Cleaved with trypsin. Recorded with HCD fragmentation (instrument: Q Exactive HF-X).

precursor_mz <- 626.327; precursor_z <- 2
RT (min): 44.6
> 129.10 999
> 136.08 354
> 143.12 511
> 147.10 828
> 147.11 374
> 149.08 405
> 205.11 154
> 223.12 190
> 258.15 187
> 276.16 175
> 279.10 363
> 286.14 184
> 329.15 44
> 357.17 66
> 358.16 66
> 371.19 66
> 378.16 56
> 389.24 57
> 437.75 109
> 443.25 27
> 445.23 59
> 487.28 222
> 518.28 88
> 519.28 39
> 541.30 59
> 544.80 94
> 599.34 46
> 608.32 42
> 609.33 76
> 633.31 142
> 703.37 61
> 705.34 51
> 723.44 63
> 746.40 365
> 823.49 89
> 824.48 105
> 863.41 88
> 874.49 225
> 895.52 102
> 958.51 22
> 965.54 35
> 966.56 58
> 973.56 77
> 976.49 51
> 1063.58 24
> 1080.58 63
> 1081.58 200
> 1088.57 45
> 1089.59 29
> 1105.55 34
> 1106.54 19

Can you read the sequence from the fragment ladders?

Precursor: m/z 626.327; charge: 2+; neutral mass: 1250.639 Da.

Series: y; read from: C-terminus; start: water plus a proton (19.018):
y1 147.11: +128.09 = K
y2 276.16: +129.05 = E
y3 389.24: +113.08 = L/I
y4 518.28: +129.04 = E
y5 633.31: +115.03 = D
y6 746.40: +113.09 = L/I
y7 874.49: +128.09 = K
y8 973.56: +99.07 = V
Interval from the last y ion to the full peptide (MH+): 278.09 = perhaps D + Y, or M + M(+15.99) (order unknown)

b-ion series, N-terminus onward, starting at 1.007 (a proton):
b2 279.10: +278.09 = perhaps D + Y, or F + M, or M + M(+15.99) (order unknown)
b3 378.16: +99.06 = V
b 863.41: +485.25 = a stretch of undetermined residues
b 976.49: +113.08 = L/I
Subtracting water and the last b ion from MH+: 257.15 = perhaps E + K, or R + T (order unknown)

These singly charged ions give only part of the sequence: {278.09}VKLDELEK. Each L may be isoleucine.

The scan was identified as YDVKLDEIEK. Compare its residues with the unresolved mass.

YD accounts for the 278.09 gap (calc. 278.090).
Calculated mass 1250.639 Da; observed 1250.639 Da.

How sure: 0.99
Fragment ions:
- 147.11: y_1 +K
- 276.16: y_2 +E
- 389.24: y_3 +I
- 518.28: y_4 +E
- 633.31: y_5 +D
- 746.40: y_6 +L
- 874.49: y_7 +K
- 437.75: y_7++
- 973.56: y_8 +V
- 487.28: y_8++
- 544.80: y_9++ +D
- 279.10: b_2 +YD
- 378.16: b_3 +V
- 863.41: b_7
- 976.49: b_8 +I
- 1105.55: b_9 +E
- 129.10: y_1-H2O
- 258.15: y_2-H2O
- 358.16: internal LDE
- 136.08: Y immonium